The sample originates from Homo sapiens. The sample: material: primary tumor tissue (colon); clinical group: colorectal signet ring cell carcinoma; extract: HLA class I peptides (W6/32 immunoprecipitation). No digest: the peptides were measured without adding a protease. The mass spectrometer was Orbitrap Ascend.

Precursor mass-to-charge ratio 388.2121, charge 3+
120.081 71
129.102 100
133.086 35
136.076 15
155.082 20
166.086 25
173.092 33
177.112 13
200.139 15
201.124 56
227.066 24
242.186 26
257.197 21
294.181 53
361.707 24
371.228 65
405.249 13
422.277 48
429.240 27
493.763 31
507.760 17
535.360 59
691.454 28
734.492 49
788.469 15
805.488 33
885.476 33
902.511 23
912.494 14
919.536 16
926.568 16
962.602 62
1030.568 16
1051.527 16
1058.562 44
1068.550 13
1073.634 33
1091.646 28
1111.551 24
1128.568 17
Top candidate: NENNGVLKKF
Chance of being right: 99%
Not ruled out: n/a
Formula: C51H83N15O16; Theoretical neutral mass: 1161.6142 Da; Precursor mass error: +0.2 ppm; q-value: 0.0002; From protein: DDB1- and CUL4-associated factor 8 (DCAF8, Q5TAQ9); Position in protein: 367-376; Neutral mass: 1161.614 Da
Assignments:
120.081  imm. F
166.086  y1
227.066  b2-NH3
294.181  y2
405.249  y3-NH3
422.277  y3
535.360  y4
691.454  y6
788.469  y7-NH3
805.488  y7
902.511  y8-NH3
919.536  y8
1030.568  y9-H2O